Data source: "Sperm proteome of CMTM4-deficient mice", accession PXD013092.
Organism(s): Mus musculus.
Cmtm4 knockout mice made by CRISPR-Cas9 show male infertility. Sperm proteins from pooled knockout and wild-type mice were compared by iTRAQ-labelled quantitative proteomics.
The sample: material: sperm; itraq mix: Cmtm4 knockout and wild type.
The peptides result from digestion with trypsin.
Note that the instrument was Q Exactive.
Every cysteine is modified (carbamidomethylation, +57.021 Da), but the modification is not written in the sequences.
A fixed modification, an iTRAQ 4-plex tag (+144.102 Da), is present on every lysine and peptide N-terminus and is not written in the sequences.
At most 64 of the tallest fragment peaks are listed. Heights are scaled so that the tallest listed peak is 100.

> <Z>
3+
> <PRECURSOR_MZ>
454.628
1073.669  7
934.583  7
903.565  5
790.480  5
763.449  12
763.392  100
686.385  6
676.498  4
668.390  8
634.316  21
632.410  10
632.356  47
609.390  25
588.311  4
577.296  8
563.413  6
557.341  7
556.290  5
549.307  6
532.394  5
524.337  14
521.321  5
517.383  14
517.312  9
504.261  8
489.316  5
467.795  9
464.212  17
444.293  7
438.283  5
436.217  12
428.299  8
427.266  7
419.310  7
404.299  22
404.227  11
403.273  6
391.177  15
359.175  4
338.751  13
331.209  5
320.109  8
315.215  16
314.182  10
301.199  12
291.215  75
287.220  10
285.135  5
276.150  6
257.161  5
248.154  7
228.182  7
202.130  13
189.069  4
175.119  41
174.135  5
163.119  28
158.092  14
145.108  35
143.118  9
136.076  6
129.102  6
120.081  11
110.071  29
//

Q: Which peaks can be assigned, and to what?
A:
* 291.215 = y1 +K
* 563.413 = y2 +K
* 676.498 = y3 +L
* 338.751 = y3 2+
* 403.273 = y4 2+ +E
* 934.583 = y5 +E
* 467.795 = y5 2+
* 524.337 = y6 2+ +I
* 202.130 = b1 +G
* 315.215 = b2 +I
* 428.299 = b3 +I
* 557.341 = b4 +E
* 686.385 = b5 +E
* 174.135 = a1
* 287.220 = a2
* 145.108 = intact tag

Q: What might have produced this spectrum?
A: GIIEELKK
Match probability: 0.98

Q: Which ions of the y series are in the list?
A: y1, y2, y3, y4, y5 and y6.

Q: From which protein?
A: Outer dynein arm-docking complex subunit 4 (Odad4, Q9D4B2), residues 487 to 494; number of other genes with the same peptide: 1.